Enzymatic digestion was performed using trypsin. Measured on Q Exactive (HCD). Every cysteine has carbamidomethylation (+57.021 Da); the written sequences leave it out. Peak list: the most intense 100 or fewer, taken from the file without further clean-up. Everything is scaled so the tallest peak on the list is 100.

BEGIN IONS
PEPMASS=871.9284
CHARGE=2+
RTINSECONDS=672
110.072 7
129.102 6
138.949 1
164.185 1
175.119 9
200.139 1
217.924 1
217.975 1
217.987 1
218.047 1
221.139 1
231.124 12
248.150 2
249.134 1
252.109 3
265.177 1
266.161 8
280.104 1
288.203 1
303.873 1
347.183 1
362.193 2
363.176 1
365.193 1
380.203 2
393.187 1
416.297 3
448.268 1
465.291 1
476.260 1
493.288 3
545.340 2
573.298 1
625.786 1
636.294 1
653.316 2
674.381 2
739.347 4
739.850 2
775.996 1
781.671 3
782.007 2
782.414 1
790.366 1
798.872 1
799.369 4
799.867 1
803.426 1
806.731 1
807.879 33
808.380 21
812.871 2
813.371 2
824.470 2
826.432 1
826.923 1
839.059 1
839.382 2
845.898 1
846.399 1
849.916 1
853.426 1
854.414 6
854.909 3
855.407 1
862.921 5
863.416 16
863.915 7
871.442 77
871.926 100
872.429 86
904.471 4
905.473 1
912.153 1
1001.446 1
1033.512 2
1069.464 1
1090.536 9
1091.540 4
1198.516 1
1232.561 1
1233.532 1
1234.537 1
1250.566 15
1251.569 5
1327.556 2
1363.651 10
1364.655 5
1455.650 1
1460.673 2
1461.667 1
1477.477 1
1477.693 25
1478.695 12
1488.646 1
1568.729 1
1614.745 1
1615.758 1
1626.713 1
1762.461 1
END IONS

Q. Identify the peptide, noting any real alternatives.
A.
* KHNLCGETEEEKIR [99%]

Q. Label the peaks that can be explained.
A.
mz,ion
871.93,p++
872.43,p++ iso1
807.88,y13++
1477.69,y12
808.38,y13++ iso1
863.42,p-NH3++
1250.57,y10
1478.70,y12 iso1
1363.65,y11
1090.54,y9
175.12,y1
266.16,b2
863.92,p-NH3++ iso1
110.07,immonium H
1364.66,y11 iso1
862.92,p-H2O++
1251.57,y10 iso1
904.47,y7
799.37,y13-NH3++
1091.54,y9 iso1
739.35,y12++
252.11,int(HN)
416.30,y3
493.29,b4
1460.67,y12-NH3
545.34,y4
653.32,b5
839.38,b7
380.20,b3
674.38,y5
1033.51,y8
362.19,b3-H2O
1327.56,b11
248.15,b2-H2O
739.85,y12++ iso1
365.19,int(HNL)
799.87,y13-NH3++ iso1
249.13,b2-NH3
476.26,b4-NH3
1461.67,y12-NH3 iso1
1198.52,b10
798.87,y13-H2O++
803.43,y6
363.18,b3-NH3
1615.76,y13 iso1
905.47,y7 iso1
1614.75,y13
288.20,y2
625.79,y10++
1455.65,b12
1234.54,y10-NH3 iso1
1069.46,b9
465.29,a4
1568.73,b13
1233.53,y10-NH3
1232.56,y10-H2O
636.29,b5-NH3

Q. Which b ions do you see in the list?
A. b2, b3, b4, b5, b7, b9, b10, b11, b12 and b13.

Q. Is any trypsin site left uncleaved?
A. Yes, 2: after K1 and K12.

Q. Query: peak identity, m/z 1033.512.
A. m/z 1033.512 is due to y8, that is, the last 8 residues (ETEEEKIR), charge 1+.

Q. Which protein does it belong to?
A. Glutathione S-transferase Mu 4 (GSTM4, Q03013), residues 83 to 96; the same sequence is also encoded elsewhere (other genes: 2).